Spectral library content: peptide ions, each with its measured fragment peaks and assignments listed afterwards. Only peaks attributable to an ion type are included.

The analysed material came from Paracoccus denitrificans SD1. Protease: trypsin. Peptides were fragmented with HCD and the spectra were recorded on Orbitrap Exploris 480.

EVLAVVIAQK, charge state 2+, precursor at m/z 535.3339
84.045 29 E-H2O immonium
84.081 51 K-NH3 immonium
86.097 999 L/I immonium
101.071 32 Q immonium
102.055 46 a1+
129.102 68 y1-H2O+
130.086 26 y1-NH3+
143.118 39 int. AV-CO
147.113 75 y1+
157.133 111 int. LA-CO
171.113 27 int. AV
185.128 109 int. LA
185.165 42 int. VL-CO
199.144 27 int. VV
200.103 24 int. AQ
201.123 440 a2+
211.108 73 b2-H2O+
213.159 32 int. VL
229.118 248 b2+
257.160 27 y2-H2O+
258.143 46 y2-NH3+
270.181 40 int. AVV
275.171 67 y2+
284.196 50 int. VLA
312.227 20 int. VVI
324.191 185 b3-H2O+
342.202 35 b3+
346.209 153 y3+
383.266 64 int. VLAV
395.228 109 b4-H2O+
413.239 28 b4+
459.293 139 y4+
494.299 21 b5-H2O+
558.361 210 y5+
657.430 176 y6+
728.465 212 y7+
841.550 171 y8+
Confidence: 99%

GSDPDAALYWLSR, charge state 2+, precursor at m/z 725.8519
127.050 238 b2-H2O+
136.076 220 Y immonium
145.061 117 b2+
159.092 108 W immonium
175.119 349 y1+
185.056 53 int. SD-H2O
185.092 168 int. DP-CO
201.123 57 int. LS
203.066 53 int. SD
213.087 636 int. DP
242.077 337 b3-H2O+
260.088 59 b3+
262.150 221 y2+
284.124 424 int. PDA
328.114 170 int. DPD
355.162 303 int. PDAA
375.236 283 y3+
399.150 113 int. DPDA
454.157 98 b5-H2O+
468.245 146 int. PDAAL
543.203 52 b6+
561.315 491 y4+
596.312 381 y10++
614.241 191 b7+
631.308 51 int. PDAALY
837.462 999 y6+
908.498 835 y7+
979.536 599 y8+
1094.562 606 y9+
1191.617 543 y10+
Confidence: 99%